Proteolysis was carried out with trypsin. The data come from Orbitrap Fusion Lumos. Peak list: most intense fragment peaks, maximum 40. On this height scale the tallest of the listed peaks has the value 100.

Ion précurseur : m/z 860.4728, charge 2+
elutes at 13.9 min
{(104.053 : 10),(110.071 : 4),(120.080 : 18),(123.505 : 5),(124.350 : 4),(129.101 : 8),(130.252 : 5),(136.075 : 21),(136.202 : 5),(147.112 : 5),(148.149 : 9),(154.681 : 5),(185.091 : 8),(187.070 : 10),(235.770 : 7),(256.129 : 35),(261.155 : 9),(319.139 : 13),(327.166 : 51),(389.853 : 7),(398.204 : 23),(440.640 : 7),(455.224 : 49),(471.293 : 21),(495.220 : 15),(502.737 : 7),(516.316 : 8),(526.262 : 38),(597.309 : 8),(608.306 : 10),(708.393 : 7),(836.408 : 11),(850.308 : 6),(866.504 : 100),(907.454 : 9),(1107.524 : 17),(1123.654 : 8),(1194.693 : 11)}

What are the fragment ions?
y1 at 147.11; y5 at 516.32; y9 at 866.50; y12 at 1123.65; y13 at 1194.69; b2 at 185.09; b3 at 256.13; b4 at 327.17; b5 at 398.20; b6 at 455.22; b7 at 526.26; b8 at 597.31; y1-H2O at 129.10

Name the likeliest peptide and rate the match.
(ac)-AAAAAGAASGLPGPVAQGLK
Confidence in the match: near certain